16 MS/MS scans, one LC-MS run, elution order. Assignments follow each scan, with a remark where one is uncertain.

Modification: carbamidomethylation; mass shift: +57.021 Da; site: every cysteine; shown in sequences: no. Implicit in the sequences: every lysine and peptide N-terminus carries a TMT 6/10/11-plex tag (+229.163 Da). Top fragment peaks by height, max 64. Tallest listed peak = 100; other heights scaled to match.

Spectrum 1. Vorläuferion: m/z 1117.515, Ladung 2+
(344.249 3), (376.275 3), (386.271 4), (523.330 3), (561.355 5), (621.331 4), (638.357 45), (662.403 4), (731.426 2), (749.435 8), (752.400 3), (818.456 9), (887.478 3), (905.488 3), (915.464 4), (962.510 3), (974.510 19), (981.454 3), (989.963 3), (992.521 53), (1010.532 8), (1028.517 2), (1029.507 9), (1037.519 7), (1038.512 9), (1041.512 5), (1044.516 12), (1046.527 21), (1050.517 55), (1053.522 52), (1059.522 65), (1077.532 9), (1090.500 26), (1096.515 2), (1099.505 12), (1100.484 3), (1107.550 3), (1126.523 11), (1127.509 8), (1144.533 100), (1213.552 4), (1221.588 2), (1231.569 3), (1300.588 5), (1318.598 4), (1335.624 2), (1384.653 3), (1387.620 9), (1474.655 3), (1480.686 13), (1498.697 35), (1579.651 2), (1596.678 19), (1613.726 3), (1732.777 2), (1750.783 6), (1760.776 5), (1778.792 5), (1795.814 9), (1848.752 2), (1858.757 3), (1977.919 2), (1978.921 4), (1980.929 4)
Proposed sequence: RHDNYNDSSS[+79.9663]STGQK - 0.95
Calculated mass: 2233.0166 Da
Matched intensity: 55%
Bonds covered: 13 of 14
Taxon: Plasmodium falciparum
Fragment ions: 376.28 [y1], 386.27 [b1], 523.33 [b2], 561.36 [y3], 621.33 [b3-17], 638.36 [b3], 662.40 [y4], 731.43 [y5-18], 749.44 [y5], 752.40 [b4], 818.46 [y6-98], 905.49 [y7-98], 915.46 [b5], 992.52 [y8-98], 1029.51 [b6], 1090.50 [y8], 1107.55 [y9-98], 1126.52 [b7-18], 1127.51 [b7-17], 1144.53 [b7], 1213.55 [b8-18], 1221.59 [y10-98], 1231.57 [b8], 1300.59 [b9-18], 1318.60 [b9], 1384.65 [y11-98], 1387.62 [b10-98], 1474.66 [b11-98], 1498.70 [y12-98], 1579.65 [y12-17], 1596.68 [y12], 1613.73 [y13-98], 1750.78 [y14-98], 1760.78 [b14-98], 1848.75 [y14], 1858.76 [b14]

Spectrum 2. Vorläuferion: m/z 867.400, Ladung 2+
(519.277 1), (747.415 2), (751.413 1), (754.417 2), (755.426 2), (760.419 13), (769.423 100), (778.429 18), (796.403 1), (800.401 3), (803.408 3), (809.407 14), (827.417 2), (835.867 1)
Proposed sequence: YGS[+79.9663]S[+79.9663]STTREK - 0.15; else YGS[+79.9663]SS[+79.9663]TTREK - 0.15; else YGS[+79.9663]SSTT[+79.9663]REK - 0.10; else YGS[+79.9663]SST[+79.9663]TREK - 0.05
Fragment ions for the first candidate: 519.28 [b3-98]

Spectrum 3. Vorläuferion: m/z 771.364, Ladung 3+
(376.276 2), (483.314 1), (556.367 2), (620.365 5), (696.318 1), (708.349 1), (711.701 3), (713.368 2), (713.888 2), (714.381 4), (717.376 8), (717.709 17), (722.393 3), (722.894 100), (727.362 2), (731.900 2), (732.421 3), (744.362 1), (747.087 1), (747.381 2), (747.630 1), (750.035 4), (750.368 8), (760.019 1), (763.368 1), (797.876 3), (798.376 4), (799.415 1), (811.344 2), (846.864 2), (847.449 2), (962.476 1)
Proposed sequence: TGGGS[+79.9663]LDNNNTSHQPM[+15.9949]K - 0.50; else T[+79.9663]GGGSLDNNNTSHQPM[+15.9949]K - 0.05
Fragment ions for the first candidate: 376.28 [y1], 556.37 [y3-64], 620.37 [y3], 708.35 [y10(2+)], 750.04 [prec-64(3+)], 750.37 [prec-64(3+)+i], 797.88 [b14-98(2+)], 798.38 [b14-98(2+)+i], 799.42 [b7-98], 846.86 [b14(2+)]

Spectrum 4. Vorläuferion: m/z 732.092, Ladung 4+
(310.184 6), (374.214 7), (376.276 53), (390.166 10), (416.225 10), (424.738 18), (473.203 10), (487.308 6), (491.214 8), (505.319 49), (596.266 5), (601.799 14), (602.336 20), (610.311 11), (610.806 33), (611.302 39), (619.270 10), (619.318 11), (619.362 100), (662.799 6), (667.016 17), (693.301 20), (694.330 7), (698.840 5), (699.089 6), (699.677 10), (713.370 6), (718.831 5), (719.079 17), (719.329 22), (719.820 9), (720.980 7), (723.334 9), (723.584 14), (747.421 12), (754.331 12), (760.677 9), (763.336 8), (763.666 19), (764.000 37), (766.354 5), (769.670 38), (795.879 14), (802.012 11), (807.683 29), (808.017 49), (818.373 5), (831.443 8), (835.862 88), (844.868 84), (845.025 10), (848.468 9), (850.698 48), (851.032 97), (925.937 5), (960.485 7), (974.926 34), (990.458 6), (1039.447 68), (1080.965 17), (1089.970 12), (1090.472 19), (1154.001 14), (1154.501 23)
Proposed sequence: HEDVRS[+79.9663]YQNSYPYETQNEK - 0.90
Calculated mass: 2924.3384 Da
Matched intensity: 83%
Bonds covered: 11 of 18
Fragment ions: 310.18 [y3(2+)], 374.21 [y4(2+)], 376.28 [y1], 390.17 [int. PYE], 416.23 [y5-17(2+)], 424.74 [y5(2+)], 473.20 [int. ETQN], 487.31 [y2-18], 491.21 [int. PYET], 505.32 [y2], 602.34 [y3-17], 610.31 [y8-18(2+)], 610.81 [y8-17(2+)], 611.30 [b3], 619.27 [int. PYETQ], 619.32 [y8(2+)], 619.36 [y3], 662.80 [b8(2+)], 693.30 [b14(3+)], 719.82 [b9(2+)], 747.42 [y4], 754.33 [b10-18(2+)], 763.34 [b10(2+)], 769.67 [b16(3+)], 795.88 [b11-98(2+)], 807.68 [b17(3+)], 808.02 [b17(3+)+i], 831.44 [y5-17], 835.86 [b11-18(2+)], 844.87 [b11(2+)], 848.47 [y5], 850.70 [b18(3+)], 851.03 [b18(3+)+i], 925.94 [b13-98(2+)], 960.49 [y6-17], 974.93 [b13(2+)], 990.46 [b14-98(2+)], 1039.45 [b14(2+)], 1080.97 [b15-18(2+)], 1089.97 [b15(2+)], 1090.47 [b15(2+)+i], 1154.00 [b16(2+)], 1154.50 [b16(2+)+i]

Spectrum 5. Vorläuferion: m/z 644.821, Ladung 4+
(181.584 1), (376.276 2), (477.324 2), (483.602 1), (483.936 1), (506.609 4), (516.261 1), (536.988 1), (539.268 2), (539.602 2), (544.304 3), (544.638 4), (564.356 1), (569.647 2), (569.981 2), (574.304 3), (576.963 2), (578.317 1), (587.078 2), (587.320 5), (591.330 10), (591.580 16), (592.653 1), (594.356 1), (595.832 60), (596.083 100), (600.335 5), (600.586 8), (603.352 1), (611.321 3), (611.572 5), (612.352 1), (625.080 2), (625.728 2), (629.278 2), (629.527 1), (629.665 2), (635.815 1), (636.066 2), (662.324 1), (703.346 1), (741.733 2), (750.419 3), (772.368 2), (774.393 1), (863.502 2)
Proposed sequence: TNEES[+79.9663]YKRS[+79.9663]IEGSTK - 0.80
Fragment ions: 376.28 [y1], 477.32 [y2], 516.26 [b8(3+)], 564.36 [y3], 569.65 [y10(3+)], 569.98 [y10(3+)+i], 574.30 [b3], 703.35 [b4], 750.42 [y5], 772.37 [b5-98], 863.50 [y6]

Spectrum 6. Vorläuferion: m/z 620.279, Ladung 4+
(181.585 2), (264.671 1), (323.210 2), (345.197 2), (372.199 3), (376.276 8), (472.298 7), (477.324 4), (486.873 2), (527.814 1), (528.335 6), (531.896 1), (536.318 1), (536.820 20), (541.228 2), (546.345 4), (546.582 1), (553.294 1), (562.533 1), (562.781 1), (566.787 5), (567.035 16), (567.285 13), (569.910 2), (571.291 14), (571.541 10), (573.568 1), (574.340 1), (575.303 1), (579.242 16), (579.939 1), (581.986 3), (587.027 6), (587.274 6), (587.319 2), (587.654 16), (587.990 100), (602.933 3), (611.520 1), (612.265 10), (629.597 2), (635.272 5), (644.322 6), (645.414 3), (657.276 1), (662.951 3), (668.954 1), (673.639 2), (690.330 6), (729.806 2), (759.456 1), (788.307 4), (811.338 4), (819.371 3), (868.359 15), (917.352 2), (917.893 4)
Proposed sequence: DAHMNS[+79.9663]LHENYNVS[+79.9663]TK - 0.98
Calculated mass: 2477.0853 Da
Matched intensity: 25%
Bonds covered: 8 of 15
Taxon: Plasmodium falciparum
Fragment ions: 323.21 [y4-98(2+)], 345.20 [b1], 372.20 [y4(2+)], 376.28 [y1], 477.32 [y2], 486.87 [b10(3+)], 541.23 [b11(3+)], 546.35 [y3-98], 553.29 [b3], 579.24 [b12(3+)], 612.27 [b13(3+)], 644.32 [y3], 645.41 [y4-98], 729.81 [b10(2+)], 759.46 [y5-98], 811.34 [b11(2+)], 819.37 [b12-98(2+)], 868.36 [b12(2+)], 917.89 [b13(2+)]

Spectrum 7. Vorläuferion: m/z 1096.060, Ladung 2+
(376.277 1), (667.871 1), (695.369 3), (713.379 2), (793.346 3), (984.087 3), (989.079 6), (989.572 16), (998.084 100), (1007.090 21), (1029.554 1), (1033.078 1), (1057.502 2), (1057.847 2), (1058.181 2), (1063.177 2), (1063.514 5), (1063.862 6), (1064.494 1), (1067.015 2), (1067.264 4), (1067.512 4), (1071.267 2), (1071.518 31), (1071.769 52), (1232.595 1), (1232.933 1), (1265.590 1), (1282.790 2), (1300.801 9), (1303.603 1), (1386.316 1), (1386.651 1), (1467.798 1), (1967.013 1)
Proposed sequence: S[+79.9663]NNVS[+79.9663]PKNEINK - 0.90
Calculated mass: 2190.1056 Da
Matched intensity: 5%
Bonds covered: 3 of 11
Taxon: Plasmodium falciparum
Fragment ions: 376.28 [y1], 793.35 [b5-98], 1282.79 [y7-18], 1300.80 [y7], 1467.80 [y8]

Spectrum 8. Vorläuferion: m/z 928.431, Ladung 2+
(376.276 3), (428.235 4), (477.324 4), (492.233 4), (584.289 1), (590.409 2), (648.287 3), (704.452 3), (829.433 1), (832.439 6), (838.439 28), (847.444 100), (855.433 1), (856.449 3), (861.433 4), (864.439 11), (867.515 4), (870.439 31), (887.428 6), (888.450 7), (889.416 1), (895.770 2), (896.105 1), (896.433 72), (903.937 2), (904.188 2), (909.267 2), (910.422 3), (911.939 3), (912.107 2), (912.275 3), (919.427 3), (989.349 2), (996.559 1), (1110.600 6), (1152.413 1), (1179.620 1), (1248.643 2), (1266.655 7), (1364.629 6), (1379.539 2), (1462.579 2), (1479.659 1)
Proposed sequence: M[+15.9949]DSS[+79.9663]NEYNITK - 0.85; else M[+15.9949]DS[+79.9663]SNEYNITK - 0.10
Calculated mass: 1854.8476 Da
Matched intensity: 38%
Bonds covered: 9 of 10
Taxon: Plasmodium falciparum
Fragment ions for the first candidate: 376.28 [y1], 428.24 [b2-64], 477.32 [y2], 492.23 [b2], 590.41 [y3], 648.29 [b4-98], 704.45 [y4], 867.52 [y5], 896.43 [prec-64(2+)], 919.43 [prec-18(2+)], 989.35 [b6], 996.56 [y6], 1110.60 [y7], 1152.41 [b7], 1179.62 [y8-98], 1266.66 [y9-98], 1364.63 [y9], 1379.54 [b9], 1462.58 [b10-18], 1479.66 [y10]

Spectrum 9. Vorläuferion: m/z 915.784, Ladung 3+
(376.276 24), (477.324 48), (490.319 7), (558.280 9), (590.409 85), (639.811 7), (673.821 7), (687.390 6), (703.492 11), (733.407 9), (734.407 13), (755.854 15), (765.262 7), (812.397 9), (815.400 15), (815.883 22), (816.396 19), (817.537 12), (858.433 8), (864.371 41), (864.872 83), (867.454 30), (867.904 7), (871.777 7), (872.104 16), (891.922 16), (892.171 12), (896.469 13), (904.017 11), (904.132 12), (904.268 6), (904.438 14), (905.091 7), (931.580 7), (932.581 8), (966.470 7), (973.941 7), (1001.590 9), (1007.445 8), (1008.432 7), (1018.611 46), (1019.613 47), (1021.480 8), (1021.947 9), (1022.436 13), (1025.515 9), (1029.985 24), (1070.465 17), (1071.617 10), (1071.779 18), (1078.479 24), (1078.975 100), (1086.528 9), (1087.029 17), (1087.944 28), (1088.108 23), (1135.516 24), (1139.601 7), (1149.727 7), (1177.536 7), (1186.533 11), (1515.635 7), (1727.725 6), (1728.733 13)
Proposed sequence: NEDNIS[+79.9663]TSDTQNVSNNIITK - 0.50; else NEDNISTS[+79.9663]DTQNVSNNIITK - 0.15; else NEDNIST[+79.9663]SDTQNVSNNIITK - 0.15; else NEDNISTSDT[+79.9663]QNVSNNIITK - 0.05
Taxon: Plasmodium falciparum
Fragment ions for the first candidate: 376.28 [y1], 477.32 [y2], 590.41 [y3], 703.49 [y4], 817.54 [y5], 931.58 [y6], 1001.59 [y7-17], 1018.61 [y7], 1019.61 [y7+i], 1727.73 [b13], 1728.73 [b13+i]

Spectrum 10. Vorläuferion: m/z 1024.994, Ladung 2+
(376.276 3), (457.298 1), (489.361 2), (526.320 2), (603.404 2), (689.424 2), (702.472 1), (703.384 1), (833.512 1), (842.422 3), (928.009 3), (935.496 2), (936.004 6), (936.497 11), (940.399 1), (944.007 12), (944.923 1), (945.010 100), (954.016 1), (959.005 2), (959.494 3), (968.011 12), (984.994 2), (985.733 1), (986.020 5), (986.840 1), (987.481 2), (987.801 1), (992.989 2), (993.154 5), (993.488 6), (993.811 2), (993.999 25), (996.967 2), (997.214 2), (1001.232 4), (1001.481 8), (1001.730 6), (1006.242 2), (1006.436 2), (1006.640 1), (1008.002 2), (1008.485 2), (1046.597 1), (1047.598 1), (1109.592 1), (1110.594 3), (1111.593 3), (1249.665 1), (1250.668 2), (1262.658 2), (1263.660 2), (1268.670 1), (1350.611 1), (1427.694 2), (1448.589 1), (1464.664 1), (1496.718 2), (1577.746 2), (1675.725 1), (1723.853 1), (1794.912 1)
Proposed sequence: NIS[+79.9663]NSDM[+15.9949]EMVNLK - 0.60; else NISNS[+79.9663]DM[+15.9949]EMVNLK - 0.30
Taxon: Plasmodium falciparum
Fragment ions for the first candidate: 376.28 [y1], 457.30 [b2], 489.36 [y2], 526.32 [b3-98], 603.40 [y3], 702.47 [y4], 833.51 [y5], 842.42 [b6-98], 940.40 [b6], 992.99 [prec-64(2+)], 1109.59 [y7]

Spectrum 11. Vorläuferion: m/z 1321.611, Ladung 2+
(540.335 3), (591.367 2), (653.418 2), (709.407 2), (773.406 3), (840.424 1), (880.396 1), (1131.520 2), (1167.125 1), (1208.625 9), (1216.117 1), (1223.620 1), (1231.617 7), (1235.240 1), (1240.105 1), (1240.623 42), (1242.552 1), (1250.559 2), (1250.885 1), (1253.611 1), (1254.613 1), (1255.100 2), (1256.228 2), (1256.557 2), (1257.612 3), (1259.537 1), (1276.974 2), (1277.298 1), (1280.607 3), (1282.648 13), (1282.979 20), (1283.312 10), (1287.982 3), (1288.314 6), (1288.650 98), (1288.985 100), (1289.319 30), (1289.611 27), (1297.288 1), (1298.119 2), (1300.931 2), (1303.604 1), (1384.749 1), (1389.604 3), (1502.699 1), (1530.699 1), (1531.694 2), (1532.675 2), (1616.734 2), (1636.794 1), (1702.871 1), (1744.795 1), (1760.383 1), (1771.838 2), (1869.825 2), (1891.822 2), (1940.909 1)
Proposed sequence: NLT[+79.9663]LM[+15.9949]QNIEENEDM[+15.9949]SYK - 0.90
Calculated mass: 2641.2058 Da
Matched intensity: 13%
Bonds covered: 7 of 16
Taxon: Plasmodium falciparum
Fragment ions: 540.34 [b3-98], 653.42 [b4-98], 709.41 [y4-64], 773.41 [y4], 1131.52 [y7], 1242.55 [y8-18], 1253.61 [b8], 1254.61 [b8+i], 1289.61 [prec-64(2+)], 1389.60 [y9], 1502.70 [y10], 1616.73 [y11], 1744.80 [y12], 1771.84 [b13-98], 1869.83 [b13], 1891.82 [y13], 1940.91 [y14-64]

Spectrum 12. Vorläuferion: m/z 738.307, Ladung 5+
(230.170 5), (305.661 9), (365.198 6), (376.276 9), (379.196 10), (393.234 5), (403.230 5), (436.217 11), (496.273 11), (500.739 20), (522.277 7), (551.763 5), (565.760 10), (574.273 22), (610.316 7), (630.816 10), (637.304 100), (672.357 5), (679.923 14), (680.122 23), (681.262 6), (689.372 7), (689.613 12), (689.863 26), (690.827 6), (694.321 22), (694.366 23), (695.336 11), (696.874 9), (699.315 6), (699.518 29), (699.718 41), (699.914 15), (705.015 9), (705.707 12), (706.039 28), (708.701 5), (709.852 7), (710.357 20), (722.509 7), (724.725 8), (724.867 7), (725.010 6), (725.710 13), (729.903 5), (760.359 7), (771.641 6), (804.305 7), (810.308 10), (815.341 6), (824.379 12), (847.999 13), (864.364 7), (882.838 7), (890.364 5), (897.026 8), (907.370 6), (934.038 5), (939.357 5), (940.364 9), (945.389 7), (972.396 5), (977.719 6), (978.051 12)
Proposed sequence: EHNFNEFLEEEYNNM[+15.9949]NEHHHYS[+79.9663]DVER - 0.45; else EHNFNEFLEEEYNNM[+15.9949]NEHHHY[+79.9663]SDVER - 0.40
Taxon: Plasmodium falciparum
Fragment ions for the first candidate: 230.17 [intact tag], 305.66 [b3(2+)], 379.20 [b4(2+)], 403.23 [y3], 436.22 [b5(2+)], 496.27 [b2], 500.74 [b6(2+)], 565.76 [b7-17(2+)], 574.27 [b7(2+)], 610.32 [b3], 630.82 [b8(2+)], 695.34 [b9(2+)], 824.38 [b11(2+)], 890.36 [y14-98(2+)], 939.36 [y14(2+)], 977.72 [y22(3+)], 978.05 [y22(3+)+i]

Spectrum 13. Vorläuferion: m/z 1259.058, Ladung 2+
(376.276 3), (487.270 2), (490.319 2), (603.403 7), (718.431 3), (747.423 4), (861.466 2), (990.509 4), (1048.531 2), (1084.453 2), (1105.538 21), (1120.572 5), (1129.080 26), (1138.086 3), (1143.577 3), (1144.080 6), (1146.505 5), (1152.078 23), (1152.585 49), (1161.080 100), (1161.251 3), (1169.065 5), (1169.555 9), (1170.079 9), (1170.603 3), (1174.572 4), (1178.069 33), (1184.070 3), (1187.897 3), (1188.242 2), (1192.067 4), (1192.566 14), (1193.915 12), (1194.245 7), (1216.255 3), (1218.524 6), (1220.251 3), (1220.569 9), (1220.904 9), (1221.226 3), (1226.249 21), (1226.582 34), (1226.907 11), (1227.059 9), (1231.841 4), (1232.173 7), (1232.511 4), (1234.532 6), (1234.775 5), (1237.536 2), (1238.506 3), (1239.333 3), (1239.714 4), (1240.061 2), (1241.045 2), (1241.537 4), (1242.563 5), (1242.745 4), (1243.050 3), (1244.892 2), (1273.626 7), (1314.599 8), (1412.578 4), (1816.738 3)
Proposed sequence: GAELFNEDS[+79.9663]VNM[+15.9949]S[+79.9663]DINK - 0.90
Calculated mass: 2516.0949 Da
Matched intensity: 15%
Bonds covered: 10 of 16
Taxon: Plasmodium falciparum
Fragment ions: 376.28 [y1], 487.27 [b3], 490.32 [y2], 603.40 [y3], 718.43 [y4], 747.42 [b5], 861.47 [b6], 990.51 [b7], 1048.53 [y7-98], 1105.54 [b8], 1146.51 [y7], 1227.06 [prec-64(2+)], 1273.63 [b10-98], 1314.60 [y9-98], 1412.58 [y9], 1816.74 [b14-98]

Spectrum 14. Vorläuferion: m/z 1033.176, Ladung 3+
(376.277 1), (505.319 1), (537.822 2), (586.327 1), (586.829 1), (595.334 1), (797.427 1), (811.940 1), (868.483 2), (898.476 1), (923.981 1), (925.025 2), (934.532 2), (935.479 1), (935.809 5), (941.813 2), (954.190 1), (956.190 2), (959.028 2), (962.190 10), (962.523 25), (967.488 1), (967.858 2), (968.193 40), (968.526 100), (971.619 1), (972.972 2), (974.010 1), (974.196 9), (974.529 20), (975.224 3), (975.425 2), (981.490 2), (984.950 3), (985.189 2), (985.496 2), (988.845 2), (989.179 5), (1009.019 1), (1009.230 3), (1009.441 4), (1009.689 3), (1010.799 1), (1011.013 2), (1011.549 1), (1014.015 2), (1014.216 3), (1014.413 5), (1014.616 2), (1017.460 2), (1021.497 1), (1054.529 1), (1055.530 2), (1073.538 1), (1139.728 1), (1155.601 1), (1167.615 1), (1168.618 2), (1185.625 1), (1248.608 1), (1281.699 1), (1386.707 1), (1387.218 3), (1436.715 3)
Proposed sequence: KRT[+79.9663]DDDIEAHLLS[+79.9663]STYEEK - 0.60; else KRT[+79.9663]DDDIEAHLLSS[+79.9663]TYEEK - 0.15; else KRTDDDIEAHLLS[+79.9663]S[+79.9663]TYEEK - 0.10
Taxon: Plasmodium falciparum
Fragment ions for the first candidate: 376.28 [y1], 505.32 [y2], 586.33 [b6-98(2+)], 586.83 [b6-98(2+)+i], 797.43 [y4], 898.48 [y5], 967.49 [y6-18], 1054.53 [y7-98], 1167.62 [y8-98], 1168.62 [y8-98+i]

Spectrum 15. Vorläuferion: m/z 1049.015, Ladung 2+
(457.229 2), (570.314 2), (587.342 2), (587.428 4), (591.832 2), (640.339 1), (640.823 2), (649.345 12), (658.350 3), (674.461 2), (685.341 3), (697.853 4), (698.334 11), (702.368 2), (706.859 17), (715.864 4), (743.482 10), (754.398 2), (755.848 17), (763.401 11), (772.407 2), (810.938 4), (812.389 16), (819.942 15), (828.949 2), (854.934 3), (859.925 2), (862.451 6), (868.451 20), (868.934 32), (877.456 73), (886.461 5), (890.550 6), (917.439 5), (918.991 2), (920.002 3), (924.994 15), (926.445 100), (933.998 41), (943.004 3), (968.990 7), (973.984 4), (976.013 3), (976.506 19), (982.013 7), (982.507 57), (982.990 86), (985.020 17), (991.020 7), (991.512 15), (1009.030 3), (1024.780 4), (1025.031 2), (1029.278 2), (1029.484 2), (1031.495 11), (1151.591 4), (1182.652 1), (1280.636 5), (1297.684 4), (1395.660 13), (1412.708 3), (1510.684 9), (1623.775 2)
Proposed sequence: KSS[+79.9663]FYEDDLLDIN - 0.95
Calculated mass: 2096.0121 Da
Matched intensity: 69%
Bonds covered: 10 of 12
Taxon: Plasmodium falciparum
Fragment ions: 457.23 [y4-17], 570.31 [y5-17], 587.34 [y5], 587.43 [b1], 591.83 [b6-98(2+)], 640.82 [b6(2+)], 649.35 [b7-98(2+)], 674.46 [b2], 685.34 [y6-17], 698.33 [b7(2+)], 702.37 [y6], 706.86 [b8-98(2+)], 743.48 [b3-98], 755.85 [b8(2+)], 763.40 [b9-98(2+)], 812.39 [b9(2+)], 819.94 [b10-98(2+)], 859.93 [b10-18(2+)], 868.93 [b10(2+)], 877.46 [b11-98(2+)], 890.55 [b4-98], 917.44 [b11-18(2+)], 926.45 [b11(2+)], 934.00 [b12-98(2+)], 973.98 [b12-18(2+)], 982.99 [b12(2+)], 1151.59 [b5], 1182.65 [b6-98], 1280.64 [b6], 1297.68 [b7-98], 1395.66 [b7], 1412.71 [b8-98], 1510.68 [b8], 1623.78 [b9]

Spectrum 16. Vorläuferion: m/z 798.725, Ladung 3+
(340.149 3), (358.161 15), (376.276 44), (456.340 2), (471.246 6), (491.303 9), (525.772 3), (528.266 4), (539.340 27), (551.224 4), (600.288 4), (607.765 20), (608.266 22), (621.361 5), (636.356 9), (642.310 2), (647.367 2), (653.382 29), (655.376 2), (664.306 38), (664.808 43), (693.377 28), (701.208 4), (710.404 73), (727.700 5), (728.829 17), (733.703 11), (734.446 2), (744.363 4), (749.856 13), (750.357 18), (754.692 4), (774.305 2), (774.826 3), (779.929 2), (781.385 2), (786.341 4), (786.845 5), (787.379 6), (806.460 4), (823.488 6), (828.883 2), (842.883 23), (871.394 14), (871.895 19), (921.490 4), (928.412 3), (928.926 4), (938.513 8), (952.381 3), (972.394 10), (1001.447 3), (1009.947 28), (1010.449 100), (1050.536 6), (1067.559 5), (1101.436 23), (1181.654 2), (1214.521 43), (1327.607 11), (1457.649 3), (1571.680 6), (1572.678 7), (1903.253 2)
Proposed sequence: EMSS[+79.9663]DIEIIEDIGNYK - 0.65; else EMS[+79.9663]SDIEIIEDIGNYK - 0.35
Taxon: Plasmodium falciparum
Fragment ions for the first candidate: 340.15 [int. DIE-18], 358.16 [int. DIE], 376.28 [y1], 471.25 [int. DIEI], 525.77 [y7-17(2+)], 539.34 [y2], 636.36 [y3-17], 647.37 [y9(2+)], 653.38 [y3], 693.38 [y4-17], 710.40 [y4], 806.46 [y5-17], 823.49 [y5], 921.49 [y6-17], 938.51 [y6], 972.39 [b6], 1050.54 [y7-17], 1067.56 [y7], 1101.44 [b7], 1214.52 [b8], 1327.61 [b9], 1571.68 [b11], 1572.68 [b11+i]

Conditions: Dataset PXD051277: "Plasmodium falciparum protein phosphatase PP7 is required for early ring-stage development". Origin (species): Plasmodium falciparum 3D7. Experimental condition: strain: 3D7 DiCre PP7-HA:loxP; material: schizonts (saponin-lysed parasite pellet); medium: RPMI 1640 with Albumax II in human erythrocytes; extract: SMOAC phosphopeptide enrichment, basic reversed-phase fractionation; tmt channels: vehicle (DMSO) vs rapamycin-induced PP7 disruption, 5 each; fraction: fraction 4. The enzyme used for digestion was trypsin. Setup: Orbitrap Eclipse, CID.